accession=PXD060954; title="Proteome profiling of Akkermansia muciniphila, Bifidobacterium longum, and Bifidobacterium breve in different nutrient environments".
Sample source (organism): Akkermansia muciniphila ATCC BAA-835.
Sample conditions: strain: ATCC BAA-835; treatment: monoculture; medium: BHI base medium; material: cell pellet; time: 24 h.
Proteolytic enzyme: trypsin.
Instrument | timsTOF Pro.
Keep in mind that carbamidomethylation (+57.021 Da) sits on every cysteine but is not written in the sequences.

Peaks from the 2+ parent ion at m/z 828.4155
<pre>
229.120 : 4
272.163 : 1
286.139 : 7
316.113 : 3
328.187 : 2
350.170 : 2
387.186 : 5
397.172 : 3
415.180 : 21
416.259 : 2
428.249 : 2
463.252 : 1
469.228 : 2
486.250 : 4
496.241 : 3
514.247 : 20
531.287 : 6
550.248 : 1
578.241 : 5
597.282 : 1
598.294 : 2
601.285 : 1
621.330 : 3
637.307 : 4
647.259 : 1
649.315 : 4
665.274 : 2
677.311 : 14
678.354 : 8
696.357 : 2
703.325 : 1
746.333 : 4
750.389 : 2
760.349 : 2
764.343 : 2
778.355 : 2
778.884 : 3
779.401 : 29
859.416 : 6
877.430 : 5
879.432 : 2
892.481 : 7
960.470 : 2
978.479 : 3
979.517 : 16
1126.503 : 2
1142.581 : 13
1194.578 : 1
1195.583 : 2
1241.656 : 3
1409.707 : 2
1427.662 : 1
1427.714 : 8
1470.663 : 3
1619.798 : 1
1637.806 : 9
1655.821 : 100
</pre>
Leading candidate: VEGEVYSITFDQLR, 0.99
Monoisotopic mass: 1654.8203 Da
Precursor mass error: -2.3 ppm
Intensity explained: 84%
Bond coverage: 11 of 13
Source protein: Lipopolysaccharide-assembly (Amuc_0609, B2UPG9)
Order not shown by the fragments: Q12-R14
Fragment ions:
229.12,b2+
286.14,b3+
316.11,int EGE
350.17,int VYS
387.19,a4+
397.17,b4-H2O+
415.18,b4+
416.26,y3+
463.25,int VYSI
496.24,b5-H2O+
514.25,b5+
531.29,y4+
621.33,y10++
649.32,a6+
677.31,b6+
678.35,y5+
746.33,b7-H2O+
764.34,b7+
778.88,y13++
779.40,y6+
859.42,b8-H2O+
877.43,b8+
892.48,y7+
960.47,b9-H2O+
978.48,b9+
979.52,y8+
1142.58,y9+
1241.66,y10+
1409.71,y12-H2O+
1427.71,y12+
1655.82,p+